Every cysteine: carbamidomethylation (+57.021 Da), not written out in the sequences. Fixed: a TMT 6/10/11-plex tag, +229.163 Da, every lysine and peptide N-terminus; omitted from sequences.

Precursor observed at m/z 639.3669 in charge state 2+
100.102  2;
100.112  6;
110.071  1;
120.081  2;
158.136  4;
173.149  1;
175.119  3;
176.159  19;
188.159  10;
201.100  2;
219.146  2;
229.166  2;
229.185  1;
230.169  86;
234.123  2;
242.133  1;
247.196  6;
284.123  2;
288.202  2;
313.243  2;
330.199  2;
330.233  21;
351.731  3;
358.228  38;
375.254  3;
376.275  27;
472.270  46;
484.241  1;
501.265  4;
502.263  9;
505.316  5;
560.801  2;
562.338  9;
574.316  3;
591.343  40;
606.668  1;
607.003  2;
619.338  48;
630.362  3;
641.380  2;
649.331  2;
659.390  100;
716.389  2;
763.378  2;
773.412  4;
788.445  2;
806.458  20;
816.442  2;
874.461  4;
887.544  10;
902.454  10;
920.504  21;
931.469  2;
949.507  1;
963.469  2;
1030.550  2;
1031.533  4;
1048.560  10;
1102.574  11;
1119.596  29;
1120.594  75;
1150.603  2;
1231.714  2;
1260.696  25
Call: QNFPGEK
Conf.: 0.99
PTMs: only the fixed ones
Calculated monoisotopic mass: 1276.7181 Da
Bonds covered: 6 of 6
Neutral mass: 1276.719 Da
Order not fixed by the main ion series: none
Matched peaks:
Imm-F 120.081
whole tag 230.169
int. PGE 284.123
y4^2+ 330.199
a1 330.233
b1 358.228
y1 376.275
b2 472.270
y2 505.316
y3 562.338
a3 591.343
b3 619.338
prec-18^2+ 630.362
y4-18 641.380
y4 659.390
b4 716.389
b5 773.412
y5-18 788.445
y5 806.458
a6 874.461
b6 902.454
y6 920.504

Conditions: Sample source (organism): Nematostella vectensis. The study defines the extracellular matrix proteome (matrisome) of the sea anemone Nematostella vectensis and how it changes across life stages. Decellularized mesoglea from planula larvae (3 dpf), primary polyps (10 dpf) and adults was analysed in biological triplicates by TMT9plex quantitative proteomics with high pH fractionation. For digestion, trypsin was used. Tandem mass spectra were obtained on Q Exactive.